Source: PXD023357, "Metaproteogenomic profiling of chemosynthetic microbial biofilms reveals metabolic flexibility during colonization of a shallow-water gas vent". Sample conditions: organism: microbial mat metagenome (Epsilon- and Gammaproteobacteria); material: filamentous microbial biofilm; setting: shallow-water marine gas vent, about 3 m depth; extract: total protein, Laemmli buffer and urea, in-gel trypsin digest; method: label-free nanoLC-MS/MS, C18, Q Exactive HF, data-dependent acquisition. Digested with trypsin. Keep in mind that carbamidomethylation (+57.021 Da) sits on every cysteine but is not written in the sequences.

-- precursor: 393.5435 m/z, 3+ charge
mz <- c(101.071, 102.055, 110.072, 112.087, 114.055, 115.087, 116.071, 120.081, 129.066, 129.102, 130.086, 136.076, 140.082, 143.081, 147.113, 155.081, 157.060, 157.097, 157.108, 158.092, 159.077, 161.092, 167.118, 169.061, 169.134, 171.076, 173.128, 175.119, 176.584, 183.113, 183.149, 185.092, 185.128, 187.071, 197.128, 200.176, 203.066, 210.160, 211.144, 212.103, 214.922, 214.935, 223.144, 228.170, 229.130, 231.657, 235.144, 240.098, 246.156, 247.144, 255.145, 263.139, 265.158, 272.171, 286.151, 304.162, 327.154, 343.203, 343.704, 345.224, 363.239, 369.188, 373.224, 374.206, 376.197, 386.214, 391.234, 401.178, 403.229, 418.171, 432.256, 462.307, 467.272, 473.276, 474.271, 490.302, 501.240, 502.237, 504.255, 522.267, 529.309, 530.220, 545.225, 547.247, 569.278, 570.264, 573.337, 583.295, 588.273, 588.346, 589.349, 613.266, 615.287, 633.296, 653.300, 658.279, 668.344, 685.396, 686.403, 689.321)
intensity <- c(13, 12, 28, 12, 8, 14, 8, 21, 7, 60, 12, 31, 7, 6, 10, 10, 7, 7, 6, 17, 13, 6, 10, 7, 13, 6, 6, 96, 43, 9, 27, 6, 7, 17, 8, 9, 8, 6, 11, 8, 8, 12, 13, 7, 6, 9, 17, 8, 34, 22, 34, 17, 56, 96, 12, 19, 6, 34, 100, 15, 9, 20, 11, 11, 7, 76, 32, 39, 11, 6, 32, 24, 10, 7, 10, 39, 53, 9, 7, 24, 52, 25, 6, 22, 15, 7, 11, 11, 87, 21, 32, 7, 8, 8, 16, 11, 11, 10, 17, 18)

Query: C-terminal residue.
Arginine, i.e. R.

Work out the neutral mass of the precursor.
The expression (m/z − 1.00728) × 3 evaluates to 1177.609 Da.

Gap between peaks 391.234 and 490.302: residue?
The peaks are 99.068 apart, matching valine (V) with residue mass 99.068.

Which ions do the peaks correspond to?
112.087 [immonium R-NH3] | 136.076 [immonium Y] | 157.108 [y1-H2O+] | 158.092 [y1-NH3+] | 175.119 [y1+] | 200.176 [a2+] | 210.160 [b2-H2O+] | 211.144 [b2-NH3+] | 228.170 [b2+] | 255.145 [y2-NH3+] | 272.171 [y2+] | 363.239 [a3+] | 369.188 [y3-NH3+] | 373.224 [b3-H2O+] | 374.206 [b3-NH3+] | 386.214 [y3+] | 391.234 [b3+] | 462.307 [a4+] | 473.276 [b4-NH3+] | 490.302 [b4+] | 501.240 [y4+] | 570.264 [y5-H2O+] | 573.337 [b5-H2O+] | 588.273 [y5+] | 689.321 [y6+]

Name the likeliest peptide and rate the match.
KVYVTSDNPR (99%)

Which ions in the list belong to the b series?
b2, b3 and b4.

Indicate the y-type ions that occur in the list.
y1, y2, y3, y4, y5 and y6.

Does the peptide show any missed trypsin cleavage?
Uncut after K1; total 1.

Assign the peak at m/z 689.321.
You are looking at y6+ at m/z 689.321, which corresponds to the last 6 residues (TSDNPR), charge 1+.